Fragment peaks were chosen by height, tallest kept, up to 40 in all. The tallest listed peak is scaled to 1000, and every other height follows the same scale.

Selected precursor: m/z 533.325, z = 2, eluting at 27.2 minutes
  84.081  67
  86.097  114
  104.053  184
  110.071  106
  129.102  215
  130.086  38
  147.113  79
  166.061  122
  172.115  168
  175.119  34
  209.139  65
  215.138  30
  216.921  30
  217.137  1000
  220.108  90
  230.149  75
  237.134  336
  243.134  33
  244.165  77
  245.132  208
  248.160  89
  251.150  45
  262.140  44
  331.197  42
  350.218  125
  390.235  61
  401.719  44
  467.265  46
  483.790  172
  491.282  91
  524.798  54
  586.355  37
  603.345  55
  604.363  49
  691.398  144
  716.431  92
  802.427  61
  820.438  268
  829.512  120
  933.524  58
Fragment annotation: b(2) (237.134); y(1)-H2O (129.102); y(9)++ (483.790); b(3) (350.218); y(8) (829.512); imm. L/I (86.097); imm. H (110.071); y(7) (716.431); y(1) (147.113); y(2) (244.165); imm. K-NH3 (84.081); a(2) (209.139); y(6) (603.345); y(3) (331.197); y(1)-NH3 (130.086)
Proposed sequence: VHLLSGKSPK (confidence 99%)
Elemental formula: C48H84N14O13
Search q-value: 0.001
From protein: Treacle protein (Tcof1, O08784)
Location: 147-156
Taxon: Mus musculus
Observed mass: 1064.635 Da
Order not shown by the fragments: S5-K7

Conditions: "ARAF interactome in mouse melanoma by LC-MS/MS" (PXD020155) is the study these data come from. Taxonomy: Mus musculus. Conditions of this sample: strain: NRAS-mutated mouse melanoma cells; material: cultured melanoma cells; medium: HAM F-12 with 10% fetal bovine serum; extract: anti-ARAF immunoprecipitation, on-bead tryptic digest. Enzyme used for proteolysis: trypsin. Spectra were acquired by HCD fragmentation; the instrument was Q Exactive HF-X.